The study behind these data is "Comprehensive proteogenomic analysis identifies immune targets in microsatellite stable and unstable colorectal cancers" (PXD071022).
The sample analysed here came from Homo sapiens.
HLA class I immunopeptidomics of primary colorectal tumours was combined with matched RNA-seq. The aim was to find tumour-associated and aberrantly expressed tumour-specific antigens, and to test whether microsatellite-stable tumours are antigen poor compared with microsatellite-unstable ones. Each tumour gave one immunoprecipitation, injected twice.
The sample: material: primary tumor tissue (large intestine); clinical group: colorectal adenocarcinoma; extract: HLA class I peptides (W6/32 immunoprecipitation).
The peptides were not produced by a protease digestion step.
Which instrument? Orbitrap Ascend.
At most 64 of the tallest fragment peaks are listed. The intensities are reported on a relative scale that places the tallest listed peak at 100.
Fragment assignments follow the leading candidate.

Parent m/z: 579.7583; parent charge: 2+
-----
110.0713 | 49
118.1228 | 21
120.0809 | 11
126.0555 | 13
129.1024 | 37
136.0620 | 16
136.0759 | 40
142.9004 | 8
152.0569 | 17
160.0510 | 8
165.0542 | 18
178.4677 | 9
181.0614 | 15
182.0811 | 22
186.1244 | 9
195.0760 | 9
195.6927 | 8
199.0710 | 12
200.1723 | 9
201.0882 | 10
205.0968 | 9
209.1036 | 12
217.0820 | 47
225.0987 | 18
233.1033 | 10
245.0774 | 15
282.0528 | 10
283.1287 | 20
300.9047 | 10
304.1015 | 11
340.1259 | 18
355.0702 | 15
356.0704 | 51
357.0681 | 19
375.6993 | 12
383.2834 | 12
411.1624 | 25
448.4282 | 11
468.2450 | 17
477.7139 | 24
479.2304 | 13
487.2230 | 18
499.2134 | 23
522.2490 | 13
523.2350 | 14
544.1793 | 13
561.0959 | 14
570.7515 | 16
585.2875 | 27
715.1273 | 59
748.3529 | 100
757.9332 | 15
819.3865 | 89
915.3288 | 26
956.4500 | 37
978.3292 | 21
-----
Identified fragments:
y5	748.3529
y6	819.3865
immonium H	110.0713
immonium Y	136.0759
y7	956.4500
y4	585.2875
b4	411.1624
b8++	477.7139
b3	340.1259
precursor-H2O++	570.7515
y8++	522.2490
y1	205.0968
Call: DSHAYSHRW
Confidence in the match: 99%
Alternatives: nothing close
Mods: none
Theoretical neutral mass: 1157.5003 Da
Precursor mass error: +1.5 ppm
Bond coverage: 6 of 8
Source protein: Plexin domain-containing protein 2 (PLXDC2, Q6UX71)
Protein positions: 57-65
Observed mass: 1157.502 Da